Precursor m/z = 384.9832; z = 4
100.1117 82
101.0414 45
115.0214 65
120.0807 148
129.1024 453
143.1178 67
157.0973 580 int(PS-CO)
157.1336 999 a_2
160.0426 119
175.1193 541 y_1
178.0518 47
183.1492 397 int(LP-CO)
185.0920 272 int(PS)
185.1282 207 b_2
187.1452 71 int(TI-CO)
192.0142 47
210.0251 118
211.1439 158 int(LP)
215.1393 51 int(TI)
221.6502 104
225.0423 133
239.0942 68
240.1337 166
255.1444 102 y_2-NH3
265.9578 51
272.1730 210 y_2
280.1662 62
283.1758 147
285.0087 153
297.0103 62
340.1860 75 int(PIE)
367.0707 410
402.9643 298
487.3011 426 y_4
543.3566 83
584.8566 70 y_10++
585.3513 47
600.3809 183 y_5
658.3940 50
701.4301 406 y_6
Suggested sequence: ALPSPIEKTISKPR
Conf.: 0.99
Close rivals: none in contention
Modifications: none; Formula: C69H121N19O20; Error: +0.1 ppm; Share of listed intensity explained: 61%; Bonds covered: 7 of 13; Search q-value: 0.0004; Measured neutral mass: 1535.904 Da; Residues the ladder does not order: A1-L2, P3-S4, P5-K8, S11-K12

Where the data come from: Enzyme: trypsin. Acquired on Orbitrap Fusion. The peak lists were processed by MaxQuant, which moves fragments of known charge to their 1+ m/z.